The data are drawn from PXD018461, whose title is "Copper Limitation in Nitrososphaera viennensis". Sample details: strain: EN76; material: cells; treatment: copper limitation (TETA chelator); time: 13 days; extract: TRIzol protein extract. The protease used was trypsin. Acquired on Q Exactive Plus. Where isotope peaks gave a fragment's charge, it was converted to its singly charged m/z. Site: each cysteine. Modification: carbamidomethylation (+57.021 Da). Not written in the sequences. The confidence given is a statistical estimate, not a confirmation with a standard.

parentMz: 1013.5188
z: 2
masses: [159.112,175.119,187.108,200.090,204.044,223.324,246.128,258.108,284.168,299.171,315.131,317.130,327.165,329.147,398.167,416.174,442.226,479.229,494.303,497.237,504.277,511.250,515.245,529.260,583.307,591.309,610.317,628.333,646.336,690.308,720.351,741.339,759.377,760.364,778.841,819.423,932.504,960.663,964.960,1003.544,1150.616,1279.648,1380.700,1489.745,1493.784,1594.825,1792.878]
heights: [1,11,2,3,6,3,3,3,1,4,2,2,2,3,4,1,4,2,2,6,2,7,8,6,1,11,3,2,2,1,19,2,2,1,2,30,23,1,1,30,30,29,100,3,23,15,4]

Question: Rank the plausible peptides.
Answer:
- VSTGSTITEFAIVESSLER	secure

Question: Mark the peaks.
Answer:
m/z 175.12: y1
m/z 504.28: y4
m/z 591.31: y5
m/z 720.35: y6
m/z 819.42: y7
m/z 932.50: y8
m/z 1003.54: y9
m/z 1150.62: y10
m/z 1279.65: y11
m/z 1380.70: y12
m/z 1493.78: y13
m/z 1594.83: y14
m/z 187.11: b2
m/z 646.34: b7
m/z 327.17: b4-H2O
m/z 515.25: b6-H2O
m/z 628.33: b7-H2O
m/z 159.11: a2

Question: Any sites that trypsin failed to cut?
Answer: No missed sites.

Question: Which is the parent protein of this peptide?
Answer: Putative phosphosulfolactate synthase (NVIE_028040, A0A060HPL5), residues 84 to 102.